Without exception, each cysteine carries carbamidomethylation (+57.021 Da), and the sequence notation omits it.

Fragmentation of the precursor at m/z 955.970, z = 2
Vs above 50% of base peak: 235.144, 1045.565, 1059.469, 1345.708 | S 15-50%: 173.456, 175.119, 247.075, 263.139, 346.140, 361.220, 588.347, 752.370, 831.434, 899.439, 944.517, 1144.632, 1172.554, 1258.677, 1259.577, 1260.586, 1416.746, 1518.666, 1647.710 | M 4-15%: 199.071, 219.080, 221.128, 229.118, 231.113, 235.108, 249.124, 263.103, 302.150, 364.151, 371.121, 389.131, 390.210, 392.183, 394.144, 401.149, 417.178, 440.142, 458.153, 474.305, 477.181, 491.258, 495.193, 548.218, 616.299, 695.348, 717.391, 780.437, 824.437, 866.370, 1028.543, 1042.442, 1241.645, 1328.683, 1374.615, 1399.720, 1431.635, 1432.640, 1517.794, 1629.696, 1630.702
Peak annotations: y1 +R (175.12), y3 +SV (361.22), y4 +I (474.31), y5 +N (588.35), y6 +E (717.39), y7 +N (831.43), y8 +I (944.52), y9 +T (1045.57), y10 +V (1144.63), y11 +N (1258.68), y12 +S (1345.71), y13 +A (1416.75), y14 +T (1517.79), b2 +MD (247.08), b3 +F (394.14), b4 +T (495.19), b8 (866.37), y9-NH3 (1028.54), y11-NH3 (1241.65), y12-NH3 (1328.68), y13-NH3 (1399.72), b4-H2O (477.18), b5-H2O (548.22), a2 (219.08), int FT-CO (221.13), int FT-H2O (231.11), int DF-CO (235.11), int FT (249.12), int DF (263.10), int DFT-H2O (346.14), int DFT (364.15)
Peptide call: MDFTASNVTINENISVR
Probability: 0.99
Molecular formula: C80H131N23O29S | Monoisotopic mass: 1909.9204 Da | Matched intensity: 51% | Protein: Autotransporter beta-domain protein (HMPREF0397_1283, D5RDJ8) | Precursor neutral mass: 1909.925 Da | Residues whose order the peaks leave open: M1-D2, S15-V16

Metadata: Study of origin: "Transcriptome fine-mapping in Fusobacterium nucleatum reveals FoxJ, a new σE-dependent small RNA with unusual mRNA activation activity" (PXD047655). Sample origin: Fusobacterium nucleatum subsp. nucleatum ATCC 23726. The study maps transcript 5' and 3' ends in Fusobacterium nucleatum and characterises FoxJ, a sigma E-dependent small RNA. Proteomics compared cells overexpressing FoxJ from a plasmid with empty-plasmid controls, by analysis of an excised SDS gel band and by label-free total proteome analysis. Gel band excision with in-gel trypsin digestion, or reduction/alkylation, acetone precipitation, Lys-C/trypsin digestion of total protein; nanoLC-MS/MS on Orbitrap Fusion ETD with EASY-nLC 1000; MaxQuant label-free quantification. Recorded for this sample: strain: ATCC 23726; material: cells; genome: NZ_CP028109.1. Enzymatic digestion was performed using trypsin. Instrument: Orbitrap Fusion; fragmentation: HCD.